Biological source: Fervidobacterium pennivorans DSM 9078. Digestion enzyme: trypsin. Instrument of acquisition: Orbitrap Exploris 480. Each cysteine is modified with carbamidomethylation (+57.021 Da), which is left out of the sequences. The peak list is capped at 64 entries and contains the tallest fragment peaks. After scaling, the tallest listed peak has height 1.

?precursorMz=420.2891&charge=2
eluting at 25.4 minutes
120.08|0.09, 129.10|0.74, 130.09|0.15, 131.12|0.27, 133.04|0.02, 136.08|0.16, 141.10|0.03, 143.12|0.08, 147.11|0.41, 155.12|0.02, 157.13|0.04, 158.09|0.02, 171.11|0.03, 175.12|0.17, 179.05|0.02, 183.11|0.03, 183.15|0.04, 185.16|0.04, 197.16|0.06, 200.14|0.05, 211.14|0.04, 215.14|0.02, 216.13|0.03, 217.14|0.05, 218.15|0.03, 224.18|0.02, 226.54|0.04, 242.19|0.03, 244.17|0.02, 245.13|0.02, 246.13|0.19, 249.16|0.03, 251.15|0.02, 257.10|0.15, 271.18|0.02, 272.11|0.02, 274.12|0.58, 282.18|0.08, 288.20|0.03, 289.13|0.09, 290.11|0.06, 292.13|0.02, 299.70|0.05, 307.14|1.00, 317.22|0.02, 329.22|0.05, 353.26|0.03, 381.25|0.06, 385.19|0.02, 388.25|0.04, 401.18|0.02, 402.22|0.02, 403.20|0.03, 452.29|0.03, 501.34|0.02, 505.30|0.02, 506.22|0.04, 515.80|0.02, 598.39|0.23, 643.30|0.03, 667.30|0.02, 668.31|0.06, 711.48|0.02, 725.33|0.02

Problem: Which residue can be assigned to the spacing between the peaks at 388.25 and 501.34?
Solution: Measured gap 113.09 versus residue mass 113.08: a match to leucine or isoleucine (L/I).

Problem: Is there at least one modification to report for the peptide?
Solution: Nope.

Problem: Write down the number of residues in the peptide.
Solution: A total of 8 residues.

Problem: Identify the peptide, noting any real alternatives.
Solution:
* KIPLAVAK | confident

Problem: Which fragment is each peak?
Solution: y1 (147.11), y2 (218.15), y3 (317.22), y4 (388.25), y5 (501.34), y6 (598.39), y6 2+ (299.70), y7 (711.48), b2 (242.19), y1-H2O (129.10), y1-NH3 (130.09), y2-H2O (200.14), b2-H2O (224.18)